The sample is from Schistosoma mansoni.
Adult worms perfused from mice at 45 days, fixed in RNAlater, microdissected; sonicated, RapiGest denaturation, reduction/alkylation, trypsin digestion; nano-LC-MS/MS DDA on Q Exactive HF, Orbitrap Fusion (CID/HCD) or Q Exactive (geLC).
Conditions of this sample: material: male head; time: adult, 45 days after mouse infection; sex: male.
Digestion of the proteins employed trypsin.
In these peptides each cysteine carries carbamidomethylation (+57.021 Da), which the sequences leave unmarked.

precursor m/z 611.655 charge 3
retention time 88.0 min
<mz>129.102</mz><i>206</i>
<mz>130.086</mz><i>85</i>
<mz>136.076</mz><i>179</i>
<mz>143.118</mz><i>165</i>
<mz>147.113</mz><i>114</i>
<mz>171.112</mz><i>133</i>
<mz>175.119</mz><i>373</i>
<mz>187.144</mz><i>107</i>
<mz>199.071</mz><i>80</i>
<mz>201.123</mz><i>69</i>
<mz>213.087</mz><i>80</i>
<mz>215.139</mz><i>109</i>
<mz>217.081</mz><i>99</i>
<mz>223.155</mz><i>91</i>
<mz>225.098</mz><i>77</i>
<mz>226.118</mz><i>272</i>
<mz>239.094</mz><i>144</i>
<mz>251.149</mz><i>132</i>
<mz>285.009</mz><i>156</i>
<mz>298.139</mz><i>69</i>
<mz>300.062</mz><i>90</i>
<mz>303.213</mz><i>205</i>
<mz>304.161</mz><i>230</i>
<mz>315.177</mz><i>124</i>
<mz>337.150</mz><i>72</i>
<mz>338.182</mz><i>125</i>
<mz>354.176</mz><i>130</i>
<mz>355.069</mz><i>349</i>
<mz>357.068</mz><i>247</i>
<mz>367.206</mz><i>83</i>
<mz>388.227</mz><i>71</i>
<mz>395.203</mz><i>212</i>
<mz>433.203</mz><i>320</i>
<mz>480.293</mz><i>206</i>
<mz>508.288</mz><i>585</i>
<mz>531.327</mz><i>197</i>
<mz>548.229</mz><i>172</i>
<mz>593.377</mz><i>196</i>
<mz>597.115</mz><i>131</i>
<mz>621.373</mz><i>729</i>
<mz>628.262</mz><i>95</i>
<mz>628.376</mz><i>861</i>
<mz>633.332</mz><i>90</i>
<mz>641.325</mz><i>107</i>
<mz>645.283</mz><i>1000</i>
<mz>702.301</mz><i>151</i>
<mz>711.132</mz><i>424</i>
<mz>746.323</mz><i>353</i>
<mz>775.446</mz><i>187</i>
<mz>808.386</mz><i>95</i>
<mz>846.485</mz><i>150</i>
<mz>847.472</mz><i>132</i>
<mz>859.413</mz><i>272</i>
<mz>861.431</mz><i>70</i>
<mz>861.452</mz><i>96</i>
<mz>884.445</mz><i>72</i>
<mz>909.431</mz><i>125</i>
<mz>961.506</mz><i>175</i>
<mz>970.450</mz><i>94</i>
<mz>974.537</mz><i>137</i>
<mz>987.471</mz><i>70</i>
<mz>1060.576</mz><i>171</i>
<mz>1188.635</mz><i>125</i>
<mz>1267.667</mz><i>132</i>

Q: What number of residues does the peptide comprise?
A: The peptide has 16 residues.

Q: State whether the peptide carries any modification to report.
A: No.

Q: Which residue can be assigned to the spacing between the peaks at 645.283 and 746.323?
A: The gap equals 101.040 and corresponds to threonine (T), which has a residue mass of 101.048.

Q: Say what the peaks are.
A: {"175.119": "y1 +R", "304.161": "y2 +E", "433.203": "y3 +E", "548.229": "y4 +D", "645.283": "y5 +P", "746.323": "y6 +T", "859.413": "y7 +L", "987.471": "y8 +Q", "171.112": "b2 +GI", "395.203": "b4 +SH", "508.288": "b5 +I", "621.373": "b6 +I", "846.485": "b8 +PQ", "974.537": "b9 +Q", "628.262": "y5-NH3", "970.450": "y8-NH3", "143.118": "a2", "367.206": "a4", "480.293": "a5", "593.377": "a6", "187.144": "internal LT-CO", "201.123": "internal IS", "213.087": "internal PD", "215.139": "internal LT", "223.155": "internal HI-CO", "225.098": "internal SH", "226.118": "internal PQ", "251.149": "internal HI", "338.182": "internal ISH", "354.176": "internal PQQ"}

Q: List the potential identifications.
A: GISHIIPQQLTPDEER
Assignment confidence: high
Next best: nothing close
Probably mixed in: VSELTIQVNTLTNDKR, charge 3, m/z 611.00; its peaks: y2 303.213, y5 633.332, y8 961.506, y9 1060.576, y10 1188.635